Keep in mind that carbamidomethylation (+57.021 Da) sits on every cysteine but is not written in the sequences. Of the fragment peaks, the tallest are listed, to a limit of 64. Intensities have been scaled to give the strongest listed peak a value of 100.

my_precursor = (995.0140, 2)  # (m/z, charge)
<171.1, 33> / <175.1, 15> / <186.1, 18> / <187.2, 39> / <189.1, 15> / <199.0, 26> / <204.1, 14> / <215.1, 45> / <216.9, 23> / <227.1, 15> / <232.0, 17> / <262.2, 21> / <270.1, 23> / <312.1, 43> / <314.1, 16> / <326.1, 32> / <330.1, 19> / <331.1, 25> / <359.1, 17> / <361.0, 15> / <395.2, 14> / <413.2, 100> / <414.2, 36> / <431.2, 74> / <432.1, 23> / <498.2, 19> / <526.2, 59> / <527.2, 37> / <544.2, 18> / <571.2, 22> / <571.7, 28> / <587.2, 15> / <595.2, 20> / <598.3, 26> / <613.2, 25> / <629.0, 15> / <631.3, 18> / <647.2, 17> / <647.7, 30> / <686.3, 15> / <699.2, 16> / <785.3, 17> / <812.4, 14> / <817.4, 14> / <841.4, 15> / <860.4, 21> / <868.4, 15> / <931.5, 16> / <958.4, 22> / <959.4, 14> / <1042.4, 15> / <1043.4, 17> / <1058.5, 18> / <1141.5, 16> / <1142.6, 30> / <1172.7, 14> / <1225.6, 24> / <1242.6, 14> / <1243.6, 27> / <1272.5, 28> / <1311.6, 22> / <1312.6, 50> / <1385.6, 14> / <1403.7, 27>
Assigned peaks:
| m/z | ion |
|---|---|
| 175.1 | y2 +VG |
| 587.2 | y6 |
| 216.9 | b2 +DT |
| 330.1 | b3 +L |
| 431.2 | b4 +T |
| 544.2 | b5 +I |
| 631.3 | b6 +S |
| 1042.4 | b10 |
| 1141.5 | b11 +V |
| 1242.6 | b12 +T |
| 1058.5 | y10-H2O |
| 199.0 | b2-H2O |
| 312.1 | b3-H2O |
| 413.2 | b4-H2O |
| 526.2 | b5-H2O |
| 613.2 | b6-H2O |
| 1225.6 | b12-NH3 |
| 1385.6 | b13-NH3 |
| 189.1 | a2 |
| 414.2 | b4-H2O iso1 |
| 432.1 | b4 iso1 |
Plausible peptides:
1) DTLTISGKPEVTCVVVDVG 99%
Modified residues: only the fixed ones
Monoisotopic mass: 1988.0136 Da
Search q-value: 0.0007
Specificity: one end was not made by the enzyme

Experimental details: Proteolytic enzyme: trypsin. Fragmentation = HCD. Fragment masses are of low resolution, good to about 0.5 m/z.